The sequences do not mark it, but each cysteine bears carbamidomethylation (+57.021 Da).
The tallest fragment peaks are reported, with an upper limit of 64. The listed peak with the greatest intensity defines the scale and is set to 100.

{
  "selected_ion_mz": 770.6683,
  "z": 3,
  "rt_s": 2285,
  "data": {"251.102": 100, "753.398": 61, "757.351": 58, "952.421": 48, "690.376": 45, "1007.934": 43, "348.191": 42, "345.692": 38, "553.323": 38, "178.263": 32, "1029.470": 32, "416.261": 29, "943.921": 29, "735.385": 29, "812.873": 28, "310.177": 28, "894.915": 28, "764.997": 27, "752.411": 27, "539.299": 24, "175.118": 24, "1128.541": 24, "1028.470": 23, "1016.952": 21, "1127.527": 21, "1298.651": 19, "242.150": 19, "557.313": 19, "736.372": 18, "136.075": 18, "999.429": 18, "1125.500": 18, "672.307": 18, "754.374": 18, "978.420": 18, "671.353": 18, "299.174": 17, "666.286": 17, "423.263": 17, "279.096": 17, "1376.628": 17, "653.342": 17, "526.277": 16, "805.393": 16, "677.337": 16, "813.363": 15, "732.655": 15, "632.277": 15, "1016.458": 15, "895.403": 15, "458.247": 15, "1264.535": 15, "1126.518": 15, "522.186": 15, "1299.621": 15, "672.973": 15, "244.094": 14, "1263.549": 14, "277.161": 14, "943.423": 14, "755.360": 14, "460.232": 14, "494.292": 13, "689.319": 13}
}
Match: DYQDFQHLDNDNDHHQLR [99%]
PTMs: none
Precursor error: -0.7 ppm
Explained intensity: 51%
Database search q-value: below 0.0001
Source protein: Asialoglycoprotein receptor 1 (Asgr1, P34927)
Location: 4-21
Peak annotations: y1 = 175.118, y3 = 416.261, y4 = 553.323, y4++ = 277.161, y5 = 690.376, y5++ = 345.692, y6 = 805.393, y7++ = 460.232, y10 = 1263.549, y10++ = 632.277, y11 = 1376.628, y12++ = 757.351, y14++ = 894.915, y15++ = 952.421, y16++ = 1016.458, b2 = 279.096, b4 = 522.186, y13-NH3++ = 812.873, y15-H2O++ = 943.423, y15-NH3++ = 943.921, y16-NH3++ = 1007.934, a2 = 251.102, precursor-NH3+++ = 764.997, int QL = 242.150, int QD = 244.094, int FQHL = 526.277, immonium Y = 136.075, y16++ iso1 = 1016.952

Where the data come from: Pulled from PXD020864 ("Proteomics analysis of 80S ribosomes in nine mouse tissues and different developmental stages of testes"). Sample source (organism): Mus musculus. Sample conditions: material: liver; time: adult; extract: 80S ribosome (monosome) proteins. enzyme=trypsin. MS instrument: Orbitrap Fusion Lumos | fragmentation: HCD.